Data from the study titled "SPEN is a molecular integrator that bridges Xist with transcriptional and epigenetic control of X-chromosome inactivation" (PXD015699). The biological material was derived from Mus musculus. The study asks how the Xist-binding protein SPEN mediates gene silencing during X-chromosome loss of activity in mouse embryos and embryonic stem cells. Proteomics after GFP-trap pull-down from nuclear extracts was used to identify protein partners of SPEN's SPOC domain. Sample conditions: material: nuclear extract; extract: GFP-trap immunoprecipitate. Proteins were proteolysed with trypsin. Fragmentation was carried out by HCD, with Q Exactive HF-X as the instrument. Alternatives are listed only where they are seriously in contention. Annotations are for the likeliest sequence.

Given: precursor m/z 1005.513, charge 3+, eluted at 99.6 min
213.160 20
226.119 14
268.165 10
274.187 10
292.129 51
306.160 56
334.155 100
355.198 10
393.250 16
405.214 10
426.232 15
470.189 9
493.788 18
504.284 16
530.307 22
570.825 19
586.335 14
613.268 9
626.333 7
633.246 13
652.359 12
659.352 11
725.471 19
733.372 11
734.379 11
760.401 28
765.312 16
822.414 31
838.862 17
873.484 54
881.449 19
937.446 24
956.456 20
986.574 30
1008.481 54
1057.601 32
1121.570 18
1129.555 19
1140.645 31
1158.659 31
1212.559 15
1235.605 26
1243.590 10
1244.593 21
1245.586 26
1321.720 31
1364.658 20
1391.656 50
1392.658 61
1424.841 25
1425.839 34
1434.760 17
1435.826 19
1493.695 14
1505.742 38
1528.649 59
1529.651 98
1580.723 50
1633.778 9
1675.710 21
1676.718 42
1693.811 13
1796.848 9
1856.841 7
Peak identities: 393.250 y3 +FVK; 530.307 y4 +H; 659.352 y5 +E; 822.414 y6 +Y; 937.446 y7 +D; 1008.481 y8 +A; 1121.570 y9 +L; 1235.605 y10 +N; 1364.658 y11 +E; 1493.695 y12 +E; 1580.723 y13 +S; 1693.811 y14 +L; 760.401 b6; 873.484 b7 +I; 986.574 b8 +L; 493.788 b8(2+); 1057.601 b9 +A; 1158.659 b10 +T; 1321.720 b11 +Y; 1140.645 b10-H2O; 570.825 b10-H2O(2+); 652.359 b11-H2O(2+); 881.449 b15-H2O(2+)
Possible peptides:
1. ERIVFDILATYLSEENLADYEHFVK	99%
Modifications: none; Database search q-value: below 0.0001; Stretches of unproven order: E1-D6, F23-K25